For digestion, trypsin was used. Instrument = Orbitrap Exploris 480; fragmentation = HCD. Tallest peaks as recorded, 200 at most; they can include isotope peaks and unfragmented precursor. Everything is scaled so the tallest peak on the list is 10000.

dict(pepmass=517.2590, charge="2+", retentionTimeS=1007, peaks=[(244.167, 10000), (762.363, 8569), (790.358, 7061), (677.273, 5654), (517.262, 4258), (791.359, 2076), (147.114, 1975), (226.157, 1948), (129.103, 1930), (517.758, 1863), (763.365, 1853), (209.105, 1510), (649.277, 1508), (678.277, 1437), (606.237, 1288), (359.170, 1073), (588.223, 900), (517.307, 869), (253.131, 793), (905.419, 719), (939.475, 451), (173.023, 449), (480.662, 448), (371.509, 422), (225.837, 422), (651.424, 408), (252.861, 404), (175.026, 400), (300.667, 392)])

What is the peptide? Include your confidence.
{"RSDC(+57.02)SALPK": "high"}

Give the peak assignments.
147.114 is y1, 244.167 is y2, 359.170 is b3, 606.237 is b5, 677.273 is b6, 790.358 is b7, 129.103 is y1-H2O, 226.157 is y2-H2O, 588.223 is b5-H2O, 649.277 is a6, 762.363 is a7, 517.262 is parent^2, 678.277 is b6 iso1, 763.365 is a7 iso1, 791.359 is b7 iso1

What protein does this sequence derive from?
Methyl-CpG-binding domain protein 3 isoform X1 (LOC113503588, A0A7E5WKY0), residues 12 to 20.

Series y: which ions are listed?
y1 and y2.

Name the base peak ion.
The peak at m/z 244.167 comes from y2, that is, the last 2 residues (PK), charge 1+.

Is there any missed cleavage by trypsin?
Count: 1. Location: after R1.